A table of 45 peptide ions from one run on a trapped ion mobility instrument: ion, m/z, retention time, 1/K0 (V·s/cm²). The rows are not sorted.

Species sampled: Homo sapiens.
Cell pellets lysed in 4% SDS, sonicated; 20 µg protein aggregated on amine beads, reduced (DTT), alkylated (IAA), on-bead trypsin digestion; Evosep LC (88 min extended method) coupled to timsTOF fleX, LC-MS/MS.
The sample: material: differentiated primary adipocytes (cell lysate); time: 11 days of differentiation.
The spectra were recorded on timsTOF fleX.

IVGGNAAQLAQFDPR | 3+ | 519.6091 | 35.8 min | 0.792
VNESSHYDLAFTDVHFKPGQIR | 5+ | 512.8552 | 37.3 min | 0.815
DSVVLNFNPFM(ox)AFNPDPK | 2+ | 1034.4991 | 78.9 min | 1.161
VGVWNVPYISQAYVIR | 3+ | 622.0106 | 69.4 min | 0.878
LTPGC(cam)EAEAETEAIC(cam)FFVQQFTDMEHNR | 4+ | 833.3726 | 80.4 min | 0.979
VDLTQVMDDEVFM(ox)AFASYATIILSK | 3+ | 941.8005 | 82.2 min | 1.112
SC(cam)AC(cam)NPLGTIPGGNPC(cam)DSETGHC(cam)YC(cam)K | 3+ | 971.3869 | 26.8 min | 0.958
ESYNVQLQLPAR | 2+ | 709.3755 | 34.9 min | 0.957
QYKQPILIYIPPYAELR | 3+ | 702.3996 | 60.9 min | 0.877
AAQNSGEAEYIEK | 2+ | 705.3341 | 7.5 min | 0.940
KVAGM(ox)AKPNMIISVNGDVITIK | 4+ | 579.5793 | 41.4 min | 0.872
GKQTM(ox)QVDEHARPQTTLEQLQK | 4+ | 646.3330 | 11.1 min | 0.869
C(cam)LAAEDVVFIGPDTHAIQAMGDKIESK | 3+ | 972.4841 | 56.3 min | 1.161
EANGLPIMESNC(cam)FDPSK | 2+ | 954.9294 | 43.8 min | 1.091
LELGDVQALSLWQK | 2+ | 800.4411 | 66.2 min | 1.030
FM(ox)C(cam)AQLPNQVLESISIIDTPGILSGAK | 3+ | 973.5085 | 79.8 min | 1.129
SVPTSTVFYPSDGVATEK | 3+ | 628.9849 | 32.7 min | 0.879
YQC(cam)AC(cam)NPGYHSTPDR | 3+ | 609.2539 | 5.9 min | 0.811
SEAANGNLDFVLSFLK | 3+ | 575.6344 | 79.9 min | 0.822
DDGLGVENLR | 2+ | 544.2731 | 24.7 min | 0.867
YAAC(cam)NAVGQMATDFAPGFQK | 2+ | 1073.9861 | 52.7 min | 1.175
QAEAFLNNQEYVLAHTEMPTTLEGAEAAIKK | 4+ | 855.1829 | 58.5 min | 1.052
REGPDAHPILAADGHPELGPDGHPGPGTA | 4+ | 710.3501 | 21.2 min | 0.936
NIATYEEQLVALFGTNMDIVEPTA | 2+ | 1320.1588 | 80.8 min | 1.284
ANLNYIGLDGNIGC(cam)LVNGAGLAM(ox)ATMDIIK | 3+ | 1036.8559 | 80.0 min | 1.214
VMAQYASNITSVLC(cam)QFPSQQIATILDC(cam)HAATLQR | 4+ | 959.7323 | 79.5 min | 1.110
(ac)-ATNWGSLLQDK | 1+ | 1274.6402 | 58.3 min | 1.539
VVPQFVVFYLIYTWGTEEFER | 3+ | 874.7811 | 82.0 min | 0.953
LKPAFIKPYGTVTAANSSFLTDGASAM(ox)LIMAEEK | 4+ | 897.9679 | 57.0 min | 0.991
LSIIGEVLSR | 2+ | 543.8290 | 57.8 min | 0.863
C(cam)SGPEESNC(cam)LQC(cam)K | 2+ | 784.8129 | 6.2 min | 0.965
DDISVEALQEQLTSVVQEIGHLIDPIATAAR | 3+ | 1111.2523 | 82.2 min | 1.102
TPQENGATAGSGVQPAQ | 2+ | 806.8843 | 6.0 min | 0.976
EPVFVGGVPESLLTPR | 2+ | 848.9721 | 58.5 min | 1.092
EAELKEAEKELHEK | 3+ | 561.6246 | 11.8 min | 0.812
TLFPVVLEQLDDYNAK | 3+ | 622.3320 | 75.2 min | 0.889
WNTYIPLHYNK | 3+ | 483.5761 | 35.2 min | 0.744
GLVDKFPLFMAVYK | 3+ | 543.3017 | 71.7 min | 0.803
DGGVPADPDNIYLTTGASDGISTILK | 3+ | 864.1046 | 64.4 min | 1.058
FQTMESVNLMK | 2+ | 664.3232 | 35.3 min | 0.943
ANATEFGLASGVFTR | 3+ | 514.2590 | 49.1 min | 0.823
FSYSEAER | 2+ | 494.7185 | 9.3 min | 0.829
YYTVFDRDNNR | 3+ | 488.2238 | 19.8 min | 0.732
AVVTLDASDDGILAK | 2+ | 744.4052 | 37.9 min | 0.999
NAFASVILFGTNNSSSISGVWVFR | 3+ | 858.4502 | 80.0 min | 1.117